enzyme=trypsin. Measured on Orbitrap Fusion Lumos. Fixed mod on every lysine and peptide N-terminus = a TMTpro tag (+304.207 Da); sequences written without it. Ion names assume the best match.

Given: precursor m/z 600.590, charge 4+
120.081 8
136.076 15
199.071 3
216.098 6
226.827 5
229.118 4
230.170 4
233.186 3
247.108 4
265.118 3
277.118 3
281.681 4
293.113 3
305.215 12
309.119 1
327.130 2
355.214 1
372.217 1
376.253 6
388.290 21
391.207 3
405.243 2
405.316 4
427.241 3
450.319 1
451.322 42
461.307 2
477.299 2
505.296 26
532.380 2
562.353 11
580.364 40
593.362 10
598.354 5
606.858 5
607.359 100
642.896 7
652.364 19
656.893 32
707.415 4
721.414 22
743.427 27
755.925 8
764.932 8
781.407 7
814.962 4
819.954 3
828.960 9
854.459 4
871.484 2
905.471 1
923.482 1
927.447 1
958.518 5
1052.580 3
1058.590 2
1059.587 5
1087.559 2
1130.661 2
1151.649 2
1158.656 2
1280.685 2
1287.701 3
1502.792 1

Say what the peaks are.
  451.322 y1 +K
  580.364 y2 +E
  743.427 y3 +Y
  372.217 y3^2
  871.484 y4 +Q
  958.518 y5 +S
  1087.559 y6 +E
  376.253 b1 +A
  505.296 b2 +E
  652.364 b3 +F
  781.407 b4 +E
  607.359 b5^2 +K
  656.893 b6^2 +V
  721.414 b7^2 +E
  764.932 b8^2 +S
  828.960 b9^2 +Q
  562.353 y2-18
  281.681 y2-18^2
  854.459 y4-17
  427.241 y4-18^2
  598.354 b5-18^2
  755.925 b8-18^2
  819.954 b9-18^2
  477.299 a2
  216.098 internal SQ
  229.118 internal VE
  265.118 internal YE-28
  277.118 internal EF
  293.113 internal YE
  532.380 internal KV
  120.081 imm F
  136.076 imm Y
  305.215 tag ion

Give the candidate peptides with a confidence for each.
  AEFEKVESQYEK | 90%